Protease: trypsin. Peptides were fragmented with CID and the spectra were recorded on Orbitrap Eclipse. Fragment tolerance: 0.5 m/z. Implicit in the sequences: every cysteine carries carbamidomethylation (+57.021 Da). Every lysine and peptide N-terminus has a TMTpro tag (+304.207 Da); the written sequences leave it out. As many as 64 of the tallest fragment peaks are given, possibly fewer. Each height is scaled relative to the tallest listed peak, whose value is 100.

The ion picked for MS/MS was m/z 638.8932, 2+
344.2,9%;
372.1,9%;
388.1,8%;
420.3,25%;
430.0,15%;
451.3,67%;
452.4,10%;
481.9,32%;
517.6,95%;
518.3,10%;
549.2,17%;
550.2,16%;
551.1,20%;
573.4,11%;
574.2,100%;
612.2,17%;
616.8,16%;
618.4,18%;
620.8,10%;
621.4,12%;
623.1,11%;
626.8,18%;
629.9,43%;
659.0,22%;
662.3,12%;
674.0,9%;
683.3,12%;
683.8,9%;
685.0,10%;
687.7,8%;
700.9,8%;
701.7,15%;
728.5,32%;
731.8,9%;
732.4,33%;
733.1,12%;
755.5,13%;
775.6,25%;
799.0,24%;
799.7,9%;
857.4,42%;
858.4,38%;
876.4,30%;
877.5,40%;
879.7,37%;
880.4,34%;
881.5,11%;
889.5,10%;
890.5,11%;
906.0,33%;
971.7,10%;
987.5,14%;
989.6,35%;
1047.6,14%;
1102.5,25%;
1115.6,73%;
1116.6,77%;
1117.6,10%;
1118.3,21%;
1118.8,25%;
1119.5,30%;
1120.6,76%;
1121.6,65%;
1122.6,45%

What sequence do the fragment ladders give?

Neutral mass 1275.772 Da (precursor m/z 638.8932, 2+).

b series from the N-terminal end, starting value H+ (1.007):
b1 420.3: +419.3 = D with the terminal +304.21
b2 549.2: +128.9 = E
b3 662.3: +113.1 = L/I
b4 775.6: +113.3 = L/I
b5 876.4: +100.8 = T
b6 989.6: +113.2 = L/I
b7 1102.5: +112.9 = L/I
Whole peptide (MH+, less water) minus the last b ion: 156.3 = R

This spectrum was matched to DELLTIIR, which has a computed mass of 1275.772 Da. Note that the steps do not separate L from I.

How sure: firm
Peak annotations: 420.3: b1 | 549.2: b2 | 629.9: prec-H2O++ | 662.3: b3 | 728.5: y6 | 775.6: b4 | 857.4: y7 | 876.4: b5 | 971.7: b6-H2O | 989.6: b6 | 1102.5: b7